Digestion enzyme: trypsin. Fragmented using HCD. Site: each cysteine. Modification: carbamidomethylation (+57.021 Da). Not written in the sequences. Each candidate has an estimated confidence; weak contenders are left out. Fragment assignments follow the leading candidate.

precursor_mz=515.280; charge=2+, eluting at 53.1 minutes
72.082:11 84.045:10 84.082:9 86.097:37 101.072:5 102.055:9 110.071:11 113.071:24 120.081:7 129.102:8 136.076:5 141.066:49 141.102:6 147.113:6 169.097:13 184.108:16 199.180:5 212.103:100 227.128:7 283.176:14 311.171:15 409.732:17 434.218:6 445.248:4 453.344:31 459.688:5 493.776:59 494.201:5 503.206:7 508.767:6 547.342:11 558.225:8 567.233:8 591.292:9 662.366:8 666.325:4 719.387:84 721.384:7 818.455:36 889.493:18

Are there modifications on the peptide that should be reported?
Yes, it carries carbamylation on the N-terminus.

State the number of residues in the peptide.
Residues: 9.

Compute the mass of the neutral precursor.
In daltons, 1028.545, from (m/z − 1.00728) × 2.

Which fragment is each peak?
147.113 [y1] | 547.342 [y4] | 662.366 [y5] | 719.387 [y6] | 818.455 [y7] | 409.732 [y7^2+] | 889.493 [y8] | 445.248 [y8^2+] | 141.066 [b1] | 212.103 [b2] | 311.171 [b3] | 129.102 [y1-H2O] | 113.071 [a1] | 184.108 [a2] | 283.176 [a3] | 72.082 [immonium V] | 84.082 [immonium K-NH3] | 86.097 [immonium L/I]

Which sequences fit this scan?
[Carbamyl]-PAVGDMLRK (99%)

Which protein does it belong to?
FMR1-interacting protein NUFIP2 (NUFIP2, Q7Z417), residues 294 to 302.